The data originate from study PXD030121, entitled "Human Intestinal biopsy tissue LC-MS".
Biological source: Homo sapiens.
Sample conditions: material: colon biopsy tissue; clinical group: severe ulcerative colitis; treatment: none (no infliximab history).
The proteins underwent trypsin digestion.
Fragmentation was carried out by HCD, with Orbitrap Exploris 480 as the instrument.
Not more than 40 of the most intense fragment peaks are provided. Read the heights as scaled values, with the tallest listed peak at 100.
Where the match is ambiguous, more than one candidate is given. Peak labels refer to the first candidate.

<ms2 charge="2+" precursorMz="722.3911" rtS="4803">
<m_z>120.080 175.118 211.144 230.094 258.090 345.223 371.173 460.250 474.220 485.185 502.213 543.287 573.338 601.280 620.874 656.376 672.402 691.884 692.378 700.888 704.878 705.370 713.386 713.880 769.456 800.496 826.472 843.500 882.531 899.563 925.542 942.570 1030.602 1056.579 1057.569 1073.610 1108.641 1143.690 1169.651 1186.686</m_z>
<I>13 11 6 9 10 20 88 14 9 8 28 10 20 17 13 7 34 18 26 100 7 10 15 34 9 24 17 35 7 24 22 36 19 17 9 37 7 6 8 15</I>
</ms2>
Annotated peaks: y1 at 175.118, int. PL at 211.144, a2 at 230.094, b2 at 258.090, y3 at 345.223, b3 at 371.173, y4 at 460.250, a4 at 474.220, b4 at 502.213, y5 at 573.338, b5 at 601.280, y6 at 672.402, precursor-H2O 2+ at 713.386, precursor-NH3 2+ at 713.880, y7-NH3 at 826.472, y7 at 843.500, y8-NH3 at 925.542, y8 at 942.570, y9-NH3 at 1056.579, y9 at 1073.610, y10 at 1186.686
Hits:
  C(cam)PLMVK(carb)VLDAVR (strong)
Molecular formula: C62H110N18O17S2; Mass error: -4.2 ppm; Matched intensity: 60%; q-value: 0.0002; Residues whose order the peaks leave open: C1-P2, A10-V11